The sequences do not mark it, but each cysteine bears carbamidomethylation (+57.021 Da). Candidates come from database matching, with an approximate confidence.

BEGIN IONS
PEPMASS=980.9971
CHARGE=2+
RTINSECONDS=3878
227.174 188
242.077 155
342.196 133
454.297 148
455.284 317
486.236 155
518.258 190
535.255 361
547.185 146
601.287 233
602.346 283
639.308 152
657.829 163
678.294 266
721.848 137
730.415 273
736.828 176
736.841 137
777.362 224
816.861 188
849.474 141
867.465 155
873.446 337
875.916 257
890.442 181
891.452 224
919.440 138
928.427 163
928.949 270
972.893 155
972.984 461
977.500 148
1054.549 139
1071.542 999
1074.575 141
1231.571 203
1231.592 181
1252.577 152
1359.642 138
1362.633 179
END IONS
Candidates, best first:
#1 VLLEFQCPTPQICVEK, 0.90
Error: -0.1 ppm
Share of listed intensity explained: 37%
Backbone bonds with an ion: 6 of 15
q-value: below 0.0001
Taxon: Homo sapiens
Measured neutral mass: 1959.980 Da
Cleavage: one end was not made by the enzyme
Explained peaks:
| m/z | ion |
|---|---|
| 455.284 | b4 |
| 518.258 | int LEFQ |
| 535.255 | y4 |
| 602.346 | b5 |
| 730.415 | b6 |
| 873.446 | y7 |
| 890.442 | b7 |
| 1071.542 | y9 |
| 1231.571 | y10 |
| 1359.642 | y11 |

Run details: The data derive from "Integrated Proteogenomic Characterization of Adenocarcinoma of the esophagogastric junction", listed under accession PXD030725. The sample originates from Homo sapiens. Digestion: trypsin. Note that the instrument was autoflex.